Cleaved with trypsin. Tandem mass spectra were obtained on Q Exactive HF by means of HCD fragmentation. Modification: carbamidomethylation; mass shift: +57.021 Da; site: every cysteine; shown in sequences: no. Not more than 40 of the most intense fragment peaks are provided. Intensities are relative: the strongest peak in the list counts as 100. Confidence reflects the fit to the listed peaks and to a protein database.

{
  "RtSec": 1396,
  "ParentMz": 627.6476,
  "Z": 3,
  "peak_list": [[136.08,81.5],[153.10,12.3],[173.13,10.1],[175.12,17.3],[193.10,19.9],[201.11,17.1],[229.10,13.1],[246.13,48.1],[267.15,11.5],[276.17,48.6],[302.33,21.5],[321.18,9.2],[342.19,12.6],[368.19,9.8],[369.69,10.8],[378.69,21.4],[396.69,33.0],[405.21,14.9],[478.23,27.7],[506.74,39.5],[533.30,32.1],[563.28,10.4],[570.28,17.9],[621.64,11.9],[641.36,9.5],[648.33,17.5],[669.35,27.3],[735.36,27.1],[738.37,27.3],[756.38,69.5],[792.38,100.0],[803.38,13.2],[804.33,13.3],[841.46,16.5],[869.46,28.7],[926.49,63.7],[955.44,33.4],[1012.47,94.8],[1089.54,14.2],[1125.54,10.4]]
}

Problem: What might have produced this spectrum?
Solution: GQRPMVSIGYGSDKETR
P(correct): 99%

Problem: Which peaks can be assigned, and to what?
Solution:
- y1, 175.12
- y2, 276.17
- y3, 405.21
- y4, 533.30
- y4 2+, 267.15
- y5, 648.33
- y6, 735.36
- y6 2+, 368.19
- y7, 792.38
- y7 2+, 396.69
- y8, 955.44
- y8 2+, 478.23
- y9, 1012.47
- y9 2+, 506.74
- y10, 1125.54
- y10 2+, 563.28
- b3, 342.19
- b5, 570.28
- b6, 669.35
- b7, 756.38
- b7 2+, 378.69
- b8, 869.46
- b9, 926.49
- b15 2+, 803.38
- b7-H2O, 738.37
- b7-H2O 2+, 369.69
- a6, 641.36
- precursor-H2O 3+, 621.64
- int PM-CO, 201.11
- int PM, 229.10
- imm(Y), 136.08

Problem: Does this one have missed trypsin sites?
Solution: Yes: after K14 (1 in all).

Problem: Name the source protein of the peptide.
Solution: LSU ribosomal protein L32E (QR46_3723, A0A132NQB2), residues 56 to 72.